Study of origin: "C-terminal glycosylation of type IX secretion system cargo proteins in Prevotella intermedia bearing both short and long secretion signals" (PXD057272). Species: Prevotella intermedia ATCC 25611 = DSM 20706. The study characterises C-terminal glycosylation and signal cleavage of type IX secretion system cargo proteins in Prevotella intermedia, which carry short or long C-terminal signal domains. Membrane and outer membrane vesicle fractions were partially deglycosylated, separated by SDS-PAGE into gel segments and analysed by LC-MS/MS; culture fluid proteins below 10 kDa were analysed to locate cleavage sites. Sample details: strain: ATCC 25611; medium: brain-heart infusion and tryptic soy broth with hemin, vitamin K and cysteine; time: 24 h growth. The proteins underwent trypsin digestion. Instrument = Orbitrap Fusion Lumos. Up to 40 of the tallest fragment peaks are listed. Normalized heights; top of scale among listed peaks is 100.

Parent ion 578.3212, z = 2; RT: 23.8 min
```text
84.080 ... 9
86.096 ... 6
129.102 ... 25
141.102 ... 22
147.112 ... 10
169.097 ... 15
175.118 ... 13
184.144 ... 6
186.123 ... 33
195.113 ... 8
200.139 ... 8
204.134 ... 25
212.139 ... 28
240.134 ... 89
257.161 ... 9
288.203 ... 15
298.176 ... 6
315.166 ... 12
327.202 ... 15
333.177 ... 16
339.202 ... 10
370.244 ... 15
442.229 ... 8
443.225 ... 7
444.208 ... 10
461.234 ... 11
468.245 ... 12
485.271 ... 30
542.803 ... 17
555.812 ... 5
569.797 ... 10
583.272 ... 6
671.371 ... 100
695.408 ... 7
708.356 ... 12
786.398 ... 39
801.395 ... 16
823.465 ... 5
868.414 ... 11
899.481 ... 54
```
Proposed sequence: AK[+57.0215]IDPLQEGK (prob. 70%)
Observed mass: 1154.628 Da
Interpreted peaks: {"671.371": "y6", "240.134": "b2-NH3", "899.481": "y8", "786.398": "y7", "186.123": "y2-H2O", "485.271": "b4", "204.134": "y2", "129.102": "y1-H2O", "542.803": "y9(2+)", "333.177": "y3", "370.244": "b3", "315.166": "y3-H2O", "468.245": "b4-NH3", "461.234": "y4", "339.202": "b6-H2O(2+)", "444.208": "y4-NH3", "147.112": "y1", "84.080": "immonium K-NH3", "257.161": "b2", "443.225": "y4-H2O", "695.408": "b6", "86.096": "immonium L/I", "823.465": "b7"}